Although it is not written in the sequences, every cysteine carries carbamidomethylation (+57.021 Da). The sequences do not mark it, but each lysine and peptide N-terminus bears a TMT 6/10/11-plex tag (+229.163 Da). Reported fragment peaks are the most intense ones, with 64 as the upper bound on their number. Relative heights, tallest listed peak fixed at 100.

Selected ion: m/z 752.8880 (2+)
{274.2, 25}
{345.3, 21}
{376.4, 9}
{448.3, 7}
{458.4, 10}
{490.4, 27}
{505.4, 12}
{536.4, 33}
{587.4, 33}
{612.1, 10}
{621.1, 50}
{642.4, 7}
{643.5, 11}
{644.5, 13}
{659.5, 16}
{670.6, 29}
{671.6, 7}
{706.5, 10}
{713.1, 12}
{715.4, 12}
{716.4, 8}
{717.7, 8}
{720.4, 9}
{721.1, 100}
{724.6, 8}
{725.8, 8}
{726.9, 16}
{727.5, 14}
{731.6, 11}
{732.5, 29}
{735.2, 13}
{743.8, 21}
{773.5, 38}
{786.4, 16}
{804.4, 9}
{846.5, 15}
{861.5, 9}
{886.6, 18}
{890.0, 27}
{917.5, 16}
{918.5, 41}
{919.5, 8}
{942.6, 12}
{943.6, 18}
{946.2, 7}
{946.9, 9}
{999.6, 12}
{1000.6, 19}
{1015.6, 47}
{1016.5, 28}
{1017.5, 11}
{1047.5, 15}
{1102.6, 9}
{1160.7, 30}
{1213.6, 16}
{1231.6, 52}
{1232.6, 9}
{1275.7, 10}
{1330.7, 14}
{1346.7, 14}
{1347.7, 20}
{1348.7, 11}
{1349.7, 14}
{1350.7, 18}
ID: DLEGELESEVR
Confidence in the match: high
Chemical formula: C60[13C]4H106N15[15N]O25 | Monoisotopic mass: 1503.7620 Da | Precursor mass error: -0.3 ppm | Matched intensity: 44% | Backbone bonds with an ion: 10 of 10 | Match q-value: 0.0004 | From protein: Myosin, heavy chain 15 (Myh15, E9Q264) | Position in protein: 1812-1822 | Organism: Mus musculus | Neutral mass: 1503.761 Da | Order not fixed by the main ion series: none
Fragment assignments: 274.2 (y2); 345.3 (b1); 458.4 (b2); 490.4 (y4); 587.4 (b3); 644.5 (b4); 715.4 (y6-NH3); 732.5 (y6); 743.8 (parent-H2O^2+); 773.5 (b5); 861.5 (y7); 886.6 (b6); 918.5 (y8); 919.5 (y8 isotope); 1015.6 (b7); 1016.5 (b7 isotope); 1047.5 (y9); 1102.6 (b8); 1160.7 (y10); 1213.6 (b9-H2O); 1231.6 (b9); 1232.6 (b9 isotope); 1330.7 (b10)

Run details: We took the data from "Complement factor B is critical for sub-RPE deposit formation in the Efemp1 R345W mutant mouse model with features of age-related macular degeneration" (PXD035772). Organism of origin: Mus musculus. The protease used was trypsin. Data were collected with CID fragmentation on Orbitrap Fusion Lumos. Expect fragment mass errors of up to 0.5 m/z.